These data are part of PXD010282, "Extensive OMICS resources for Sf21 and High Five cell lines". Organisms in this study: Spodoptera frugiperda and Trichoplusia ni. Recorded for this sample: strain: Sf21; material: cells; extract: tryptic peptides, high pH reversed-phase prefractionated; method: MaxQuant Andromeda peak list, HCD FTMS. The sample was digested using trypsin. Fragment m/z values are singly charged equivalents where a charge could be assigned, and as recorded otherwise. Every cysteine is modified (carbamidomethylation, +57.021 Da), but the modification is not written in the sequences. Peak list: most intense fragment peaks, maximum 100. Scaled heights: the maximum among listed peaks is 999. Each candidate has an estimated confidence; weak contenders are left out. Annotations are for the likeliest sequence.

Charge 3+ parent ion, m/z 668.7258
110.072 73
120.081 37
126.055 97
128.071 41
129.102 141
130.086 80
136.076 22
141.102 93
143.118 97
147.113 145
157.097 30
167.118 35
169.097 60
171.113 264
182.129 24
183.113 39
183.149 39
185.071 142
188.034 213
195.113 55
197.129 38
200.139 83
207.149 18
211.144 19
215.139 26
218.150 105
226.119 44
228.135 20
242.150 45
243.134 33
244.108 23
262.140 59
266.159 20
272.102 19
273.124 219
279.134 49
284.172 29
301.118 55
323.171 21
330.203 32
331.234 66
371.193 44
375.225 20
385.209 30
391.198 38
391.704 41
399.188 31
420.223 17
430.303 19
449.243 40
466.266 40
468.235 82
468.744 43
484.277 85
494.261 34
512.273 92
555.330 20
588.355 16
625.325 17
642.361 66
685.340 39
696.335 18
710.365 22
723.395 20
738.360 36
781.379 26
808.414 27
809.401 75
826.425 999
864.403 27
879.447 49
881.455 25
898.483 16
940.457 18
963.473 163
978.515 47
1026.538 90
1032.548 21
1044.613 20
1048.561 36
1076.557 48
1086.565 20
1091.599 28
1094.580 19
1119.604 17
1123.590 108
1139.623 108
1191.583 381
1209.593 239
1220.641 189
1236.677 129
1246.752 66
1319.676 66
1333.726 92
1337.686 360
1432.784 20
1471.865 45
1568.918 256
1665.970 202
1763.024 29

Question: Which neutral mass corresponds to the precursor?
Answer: First m/z − 1.00728, then × 3: 2003.156 Da.

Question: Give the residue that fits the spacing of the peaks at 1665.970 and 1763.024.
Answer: The match is proline (P): gap 97.054, residue mass 97.053.

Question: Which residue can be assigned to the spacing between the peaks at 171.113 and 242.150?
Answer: Gap of 71.037 observed, consistent with residue mass 71.037 for alanine (A).

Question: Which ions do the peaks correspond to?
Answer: 147.113 -> y(1), 218.150 -> y(2), 331.234 -> y(3), 430.303 -> y(4), 1246.752 -> y(11), 1471.865 -> y(13), 1568.918 -> y(14), 1665.970 -> y(15), 1763.024 -> y(16), 171.113 -> b(2), 242.150 -> b(3), 129.102 -> y(1)-H2O, 130.086 -> y(1)-NH3, 200.139 -> y(2)-H2O, 143.118 -> a(2), 110.072 -> immonium H

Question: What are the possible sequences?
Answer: VAAPPPPQPHQVLELVIAK (confidence 99%)

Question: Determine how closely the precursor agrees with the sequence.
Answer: The m/z should be 668.7262 in theory, so the error is -0.6 ppm.

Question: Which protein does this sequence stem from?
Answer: Adapter molecule Crk (LOC118280697, A0A9R0DJG1, Spodoptera frugiperda), residues 118 to 136.